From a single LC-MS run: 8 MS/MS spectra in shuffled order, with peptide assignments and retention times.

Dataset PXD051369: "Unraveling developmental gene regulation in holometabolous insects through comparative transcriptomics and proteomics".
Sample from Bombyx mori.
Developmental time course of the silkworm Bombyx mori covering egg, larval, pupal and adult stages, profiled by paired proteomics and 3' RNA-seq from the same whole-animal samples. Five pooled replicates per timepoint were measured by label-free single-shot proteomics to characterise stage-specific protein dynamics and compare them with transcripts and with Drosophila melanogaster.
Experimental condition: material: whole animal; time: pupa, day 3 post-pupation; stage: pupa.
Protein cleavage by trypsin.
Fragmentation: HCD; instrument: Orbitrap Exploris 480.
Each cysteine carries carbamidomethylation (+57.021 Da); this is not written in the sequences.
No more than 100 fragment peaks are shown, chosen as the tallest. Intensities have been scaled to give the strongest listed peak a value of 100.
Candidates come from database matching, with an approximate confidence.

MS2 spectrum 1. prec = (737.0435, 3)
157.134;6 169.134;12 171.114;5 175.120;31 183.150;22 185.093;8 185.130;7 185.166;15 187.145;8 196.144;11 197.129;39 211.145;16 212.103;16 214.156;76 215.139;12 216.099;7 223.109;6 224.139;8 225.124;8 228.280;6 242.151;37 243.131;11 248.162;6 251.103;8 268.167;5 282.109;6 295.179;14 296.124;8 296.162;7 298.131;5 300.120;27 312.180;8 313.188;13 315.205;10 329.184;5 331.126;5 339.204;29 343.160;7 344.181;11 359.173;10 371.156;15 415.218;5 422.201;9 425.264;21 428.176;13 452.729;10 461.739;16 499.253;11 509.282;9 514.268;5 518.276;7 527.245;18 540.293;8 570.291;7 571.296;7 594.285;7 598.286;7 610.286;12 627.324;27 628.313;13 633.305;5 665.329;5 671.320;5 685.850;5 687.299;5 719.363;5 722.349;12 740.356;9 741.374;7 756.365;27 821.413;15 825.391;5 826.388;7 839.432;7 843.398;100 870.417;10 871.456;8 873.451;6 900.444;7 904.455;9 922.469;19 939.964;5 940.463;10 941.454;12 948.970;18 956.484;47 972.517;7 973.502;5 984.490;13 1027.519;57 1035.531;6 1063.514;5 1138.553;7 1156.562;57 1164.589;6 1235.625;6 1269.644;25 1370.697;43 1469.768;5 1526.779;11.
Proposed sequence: QIAPSDAGVTLEALSESDLHR
Probability: 99%
Matched peaks: internal IA-CO (157.134), y1 (175.120), internal PS (185.093), internal IA (185.130), internal TL-CO (187.145), internal TL-H2O (197.129), a2 (214.156), internal TL (215.139), b2-H2O (224.139), b2-NH3 (225.124), b2 (242.151), internal PSD-H2O (282.109), b3-H2O (295.179), b3-NH3 (296.162), internal PSD (300.120), y2 (312.180), b3 (313.188), internal AGVT (329.184), internal SDAG (331.126), internal DAGV (343.160), internal TLE (344.181), internal APSD (371.156), internal TLEA (415.218), y7^2 (422.201), y3 (425.264), internal PSDAG (428.176), y9^2 (514.268), internal PSDAGV (527.245), y4 (540.293), b6-H2O (594.285), y5 (627.324), b7-H2O (665.329), y12^2 (685.850), b8-H2O (722.349), b8 (740.356), y6 (756.365), b9-H2O (821.413), y7-H2O (825.391), b9 (839.432), y7 (843.398), y17^2 (900.444), b10-H2O (922.469), y18-H2O^2 (939.964), b10 (940.463), y18^2 (948.970), y8 (956.484), y19^2 (984.490), y9 (1027.519), y10-H2O (1138.553), y10 (1156.562), b12-H2O (1164.589), b13-H2O (1235.625), y11 (1269.644), y12 (1370.697), y13 (1469.768), y14 (1526.779)
Eluted at 92.4 min

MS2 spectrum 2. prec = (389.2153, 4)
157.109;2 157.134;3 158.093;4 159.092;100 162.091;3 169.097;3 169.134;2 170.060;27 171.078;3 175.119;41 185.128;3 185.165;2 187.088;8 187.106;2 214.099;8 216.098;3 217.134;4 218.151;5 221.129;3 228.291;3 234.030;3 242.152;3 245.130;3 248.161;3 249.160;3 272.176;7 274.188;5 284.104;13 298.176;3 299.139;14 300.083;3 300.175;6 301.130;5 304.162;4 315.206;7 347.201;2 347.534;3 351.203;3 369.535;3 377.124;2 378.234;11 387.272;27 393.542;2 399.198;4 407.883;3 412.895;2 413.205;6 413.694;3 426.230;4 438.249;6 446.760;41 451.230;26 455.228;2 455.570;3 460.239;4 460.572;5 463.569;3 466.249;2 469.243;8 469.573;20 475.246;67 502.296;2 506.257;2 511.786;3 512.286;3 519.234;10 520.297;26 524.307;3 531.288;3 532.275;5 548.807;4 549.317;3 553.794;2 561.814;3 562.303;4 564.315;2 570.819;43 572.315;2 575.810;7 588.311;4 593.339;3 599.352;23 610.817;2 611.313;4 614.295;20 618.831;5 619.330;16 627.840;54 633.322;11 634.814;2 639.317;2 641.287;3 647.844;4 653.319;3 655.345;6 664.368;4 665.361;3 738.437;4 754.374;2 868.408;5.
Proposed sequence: LWNTFHRPDLVR
Probability: 99%
Matched peaks: y1-H2O (157.109), y1-NH3 (158.093), Imm-W (159.092), y1 (175.119), internal NT (216.098), a2 (272.176), y2 (274.188), y7^3 (298.176), b2 (300.175), internal WN (301.130), y8^3 (347.201), y8^3 M+1 (347.534), y6^2 (378.234), y3 (387.272), y7-NH3^2 (438.249), y7^2 (446.760), b7-H2O^2 (469.243), y4 (502.296), y8-NH3^2 (511.786), y8-NH3^2 M+1 (512.286), y8^2 (520.297), y9-H2O^2 (561.814), y9-NH3^2 (562.303), y9^2 (570.819), y5 (599.352), y10-H2O^2 (618.831), y10-NH3^2 (619.330), y10^2 (627.840)
Eluted at 65.9 min

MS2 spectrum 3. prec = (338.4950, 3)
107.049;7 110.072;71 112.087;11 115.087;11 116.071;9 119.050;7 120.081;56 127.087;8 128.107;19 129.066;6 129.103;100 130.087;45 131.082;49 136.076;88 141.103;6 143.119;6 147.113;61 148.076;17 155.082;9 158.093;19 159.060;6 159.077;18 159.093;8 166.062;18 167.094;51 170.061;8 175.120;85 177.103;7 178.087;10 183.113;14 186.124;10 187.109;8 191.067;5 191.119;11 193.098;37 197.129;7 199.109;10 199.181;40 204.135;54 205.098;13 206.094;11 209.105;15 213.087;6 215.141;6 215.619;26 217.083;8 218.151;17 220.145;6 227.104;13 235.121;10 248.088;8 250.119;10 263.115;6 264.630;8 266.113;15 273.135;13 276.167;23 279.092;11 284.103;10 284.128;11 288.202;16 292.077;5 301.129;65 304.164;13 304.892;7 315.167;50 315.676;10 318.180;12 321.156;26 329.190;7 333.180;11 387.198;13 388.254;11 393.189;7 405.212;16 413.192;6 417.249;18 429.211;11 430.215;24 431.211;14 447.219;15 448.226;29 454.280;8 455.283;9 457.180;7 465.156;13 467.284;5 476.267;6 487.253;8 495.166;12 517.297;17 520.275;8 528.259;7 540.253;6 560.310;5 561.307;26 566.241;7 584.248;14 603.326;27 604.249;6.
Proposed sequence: YHPEGPEGK
Probability: 99%
Matched peaks: Imm-H (110.072), y1-H2O (129.103), y1-NH3 (130.087), Imm-Y (136.076), y1 (147.113), y3^2 (167.094), y2-H2O (186.124), y2-NH3 (187.109), y2 (204.135), y4^2 (215.619), a2 (273.135), b2 (301.129), y3-H2O (315.167), y3 (333.180), y5 (487.253), b5-H2O (566.241), b5 (584.248)
Eluted at 20.9 min

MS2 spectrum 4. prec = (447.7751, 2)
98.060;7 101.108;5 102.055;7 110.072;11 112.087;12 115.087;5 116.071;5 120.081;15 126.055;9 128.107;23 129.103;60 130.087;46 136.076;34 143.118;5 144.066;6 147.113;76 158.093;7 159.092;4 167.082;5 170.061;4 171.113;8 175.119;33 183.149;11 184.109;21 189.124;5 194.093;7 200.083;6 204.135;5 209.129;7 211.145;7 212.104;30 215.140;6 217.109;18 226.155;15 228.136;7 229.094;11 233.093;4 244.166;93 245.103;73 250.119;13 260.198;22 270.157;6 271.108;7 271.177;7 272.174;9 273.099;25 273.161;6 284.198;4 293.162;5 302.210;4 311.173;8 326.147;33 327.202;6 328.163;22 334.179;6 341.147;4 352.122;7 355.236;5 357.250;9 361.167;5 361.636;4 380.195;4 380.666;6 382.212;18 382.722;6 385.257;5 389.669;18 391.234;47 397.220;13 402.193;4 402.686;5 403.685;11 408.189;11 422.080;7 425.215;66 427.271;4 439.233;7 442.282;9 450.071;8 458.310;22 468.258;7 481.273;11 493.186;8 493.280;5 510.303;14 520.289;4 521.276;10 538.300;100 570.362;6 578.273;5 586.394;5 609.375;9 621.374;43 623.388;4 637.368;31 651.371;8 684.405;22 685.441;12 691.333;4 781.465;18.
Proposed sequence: LPNNVIPK
Probability: 99%
Matched peaks: Imm-K (101.108), y1-H2O (129.103), y1-NH3 (130.087), y1 (147.113), a2 (183.149), b2 (211.145), y2-H2O (226.155), y2 (244.166), internal PNN (326.147), internal NVI (327.202), internal NNV (328.163), y3 (357.250), y7-NH3^2 (382.722), y7^2 (391.234), internal PNNV (425.215), b4 (439.233), a5 (510.303), b5-H2O (520.289), b5-NH3 (521.276), b5 (538.300), y5 (570.362), y6 (684.405), y7 (781.465)
Eluted at 53.2 min

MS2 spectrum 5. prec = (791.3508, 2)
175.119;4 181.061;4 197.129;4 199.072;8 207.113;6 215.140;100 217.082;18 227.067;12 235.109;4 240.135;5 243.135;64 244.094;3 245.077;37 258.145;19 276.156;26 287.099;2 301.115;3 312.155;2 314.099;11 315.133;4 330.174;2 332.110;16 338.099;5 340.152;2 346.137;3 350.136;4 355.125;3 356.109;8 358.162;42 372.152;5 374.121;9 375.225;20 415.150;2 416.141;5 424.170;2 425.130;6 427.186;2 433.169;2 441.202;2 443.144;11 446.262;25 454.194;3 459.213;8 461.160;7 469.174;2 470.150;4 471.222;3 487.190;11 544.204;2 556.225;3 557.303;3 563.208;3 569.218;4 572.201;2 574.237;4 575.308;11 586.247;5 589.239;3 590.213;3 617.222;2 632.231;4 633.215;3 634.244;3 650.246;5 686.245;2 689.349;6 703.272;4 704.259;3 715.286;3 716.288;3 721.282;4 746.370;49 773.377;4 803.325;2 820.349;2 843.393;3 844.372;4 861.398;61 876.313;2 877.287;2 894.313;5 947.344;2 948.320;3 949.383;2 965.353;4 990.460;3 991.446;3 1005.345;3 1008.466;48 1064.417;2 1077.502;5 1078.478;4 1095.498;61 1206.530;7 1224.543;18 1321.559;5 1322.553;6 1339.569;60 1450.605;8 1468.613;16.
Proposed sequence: IEDESFDGNEAVEK
Probability: 99%
Matched peaks: internal ES-H2O (199.072), internal SF-CO (207.113), a2 (215.140), internal ES (217.082), internal ED-H2O (227.067), internal SF (235.109), b2 (243.135), internal NE (244.094), internal ED (245.077), y2-H2O (258.145), y2 (276.156), internal DGN (287.099), internal GNE (301.115), internal DES-H2O (314.099), internal NEA (315.133), internal DES (332.110), b3-H2O (340.152), internal SFD (350.136), internal EDE-H2O (356.109), b3 (358.162), internal GNEA (372.152), internal EDE (374.121), y3 (375.225), internal DGNE (416.141), y4 (446.262), b5-H2O (556.225), b5 (574.237), y5 (575.308), y6 (689.349), y7 (746.370), y8-H2O (843.393), y8-NH3 (844.372), y8 (861.398), y9-H2O (990.460), y9-NH3 (991.446), y9 (1008.466), y10-NH3 (1078.478), y10 (1095.498), y11-H2O (1206.530), y11 (1224.543), y12-H2O (1321.559), y12-NH3 (1322.553), y12 (1339.569), y13-H2O (1450.605), y13 (1468.613)
Eluted at 49.2 min

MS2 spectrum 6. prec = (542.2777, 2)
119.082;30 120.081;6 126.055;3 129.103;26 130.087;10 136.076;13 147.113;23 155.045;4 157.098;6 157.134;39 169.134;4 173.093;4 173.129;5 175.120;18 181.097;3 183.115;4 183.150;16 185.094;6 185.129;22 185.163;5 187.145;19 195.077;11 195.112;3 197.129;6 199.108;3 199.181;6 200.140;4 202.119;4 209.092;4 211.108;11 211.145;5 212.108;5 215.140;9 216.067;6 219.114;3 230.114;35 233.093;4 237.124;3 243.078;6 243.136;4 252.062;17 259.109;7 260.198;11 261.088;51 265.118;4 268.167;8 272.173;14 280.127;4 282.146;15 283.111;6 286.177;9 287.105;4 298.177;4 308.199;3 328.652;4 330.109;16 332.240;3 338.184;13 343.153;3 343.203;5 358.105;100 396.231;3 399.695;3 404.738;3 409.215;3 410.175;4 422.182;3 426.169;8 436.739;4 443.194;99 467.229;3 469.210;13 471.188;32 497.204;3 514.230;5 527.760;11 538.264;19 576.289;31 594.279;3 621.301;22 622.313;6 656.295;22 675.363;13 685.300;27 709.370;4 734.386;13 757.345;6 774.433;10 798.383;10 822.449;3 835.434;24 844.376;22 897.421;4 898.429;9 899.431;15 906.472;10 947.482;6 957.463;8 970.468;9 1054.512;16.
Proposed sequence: LATLM[+15.9949]AEYR
Probability: 99%
Matched peaks: Imm-Y (136.076), a2 (157.134), y1 (175.120), b2 (185.129), b3-H2O (268.167), b3 (286.177), y2 (338.184), y5^2 (343.153), y6^2 (399.695), y3 (467.229), y4 (538.264), y5-CH4SO (621.301), y5 (685.300), y6-CH4SO (734.386), y6 (798.383), y7-CH4SO (835.434), y7 (899.431), y8-CH4SO (906.472), y8 (970.468)
Apparently also in the isolation window: TQLEPPISTPHCSR [z=3] - b2 (230.114), y3 (422.182), y5 (656.295), y6 (757.345), y7 (844.376), y8 (957.463), y9 (1054.512)
Eluted at 52.8 min

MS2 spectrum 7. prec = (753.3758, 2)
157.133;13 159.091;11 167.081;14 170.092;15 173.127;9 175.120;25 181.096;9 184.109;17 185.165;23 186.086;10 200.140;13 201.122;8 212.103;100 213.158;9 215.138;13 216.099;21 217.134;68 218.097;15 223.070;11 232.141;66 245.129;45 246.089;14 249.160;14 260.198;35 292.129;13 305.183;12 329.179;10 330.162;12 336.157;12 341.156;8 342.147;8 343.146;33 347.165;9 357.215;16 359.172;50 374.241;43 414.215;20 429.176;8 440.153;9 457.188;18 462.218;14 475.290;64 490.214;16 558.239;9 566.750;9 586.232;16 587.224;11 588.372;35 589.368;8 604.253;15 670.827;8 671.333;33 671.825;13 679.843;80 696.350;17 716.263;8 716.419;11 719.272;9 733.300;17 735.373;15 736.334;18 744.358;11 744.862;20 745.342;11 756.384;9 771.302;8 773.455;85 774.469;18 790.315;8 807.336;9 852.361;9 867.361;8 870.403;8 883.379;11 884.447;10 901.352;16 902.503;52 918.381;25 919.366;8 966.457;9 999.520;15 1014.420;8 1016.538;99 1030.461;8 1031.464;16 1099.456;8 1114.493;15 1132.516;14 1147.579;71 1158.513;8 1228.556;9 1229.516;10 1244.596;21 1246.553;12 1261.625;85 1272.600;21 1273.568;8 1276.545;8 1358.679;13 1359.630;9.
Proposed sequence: FPNMNEGQLTNIK
Probability: 99%
Matched peaks: internal PN-CO (184.109), internal GQ (186.086), internal PN (212.103), internal LT (215.138), internal TN (216.099), a2 (217.134), b2 (245.129), y2 (260.198), b3-NH3 (342.147), internal PNM (343.146), y3-NH3 (357.215), b3 (359.172), y3 (374.241), internal NEGQ (429.176), internal PNMN (457.188), a4 (462.218), y4 (475.290), b4 (490.214), internal PNMNE (586.232), b5-NH3 (587.224), y5 (588.372), b5 (604.253), y12-NH3^2 (671.333), y12^2 (679.843), b6 (733.300), precursor-NH3^2 (744.862), y7 (773.455), b7 (790.315), b8-NH3 (901.352), y8 (902.503), b8 (918.381), y9-NH3 (999.520), y9 (1016.538), b9 (1031.464), b10-H2O (1114.493), b10 (1132.516), y10 (1147.579), b11-H2O (1228.556), b11-NH3 (1229.516), y11-NH3 (1244.596), b11 (1246.553), y11 (1261.625), y12 (1358.679), b12 (1359.630)
Eluted at 76.5 min

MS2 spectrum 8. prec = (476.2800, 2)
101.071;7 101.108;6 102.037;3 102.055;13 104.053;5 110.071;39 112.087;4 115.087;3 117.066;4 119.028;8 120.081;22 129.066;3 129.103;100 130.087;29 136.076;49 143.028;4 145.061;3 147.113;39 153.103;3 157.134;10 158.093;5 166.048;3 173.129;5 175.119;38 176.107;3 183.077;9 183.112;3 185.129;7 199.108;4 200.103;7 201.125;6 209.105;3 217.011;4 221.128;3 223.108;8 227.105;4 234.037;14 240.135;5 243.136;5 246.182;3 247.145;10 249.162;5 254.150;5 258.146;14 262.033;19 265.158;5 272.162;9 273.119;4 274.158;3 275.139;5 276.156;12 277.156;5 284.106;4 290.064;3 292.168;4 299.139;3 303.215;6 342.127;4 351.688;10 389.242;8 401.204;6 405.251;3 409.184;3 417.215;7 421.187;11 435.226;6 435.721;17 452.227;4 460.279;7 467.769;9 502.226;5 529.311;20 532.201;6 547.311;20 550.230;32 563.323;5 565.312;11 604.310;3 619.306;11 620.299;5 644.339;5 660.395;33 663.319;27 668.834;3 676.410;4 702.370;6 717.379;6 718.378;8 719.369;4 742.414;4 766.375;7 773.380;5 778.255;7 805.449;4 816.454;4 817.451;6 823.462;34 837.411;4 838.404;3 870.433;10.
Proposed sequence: KYISALEK
Probability: 99%
Matched peaks: a1 (101.108), Imm-E (102.055), y1-H2O (129.103), y1-NH3 (130.087), Imm-Y (136.076), y1 (147.113), internal ISA-H2O (254.150), y2-H2O (258.146), internal ISA (272.162), y5^2 (274.158), b2-NH3 (275.139), y2 (276.156), b2 (292.168), y3 (389.242), internal SALE (401.204), b3 (405.251), internal YISA (435.226), y4 (460.279), precursor-NH3^2 (467.769), y5 (547.311), b5 (563.323), y6 (660.395), b6 (676.410), b7 (805.449), y7 (823.462)
Eluted at 37.2 min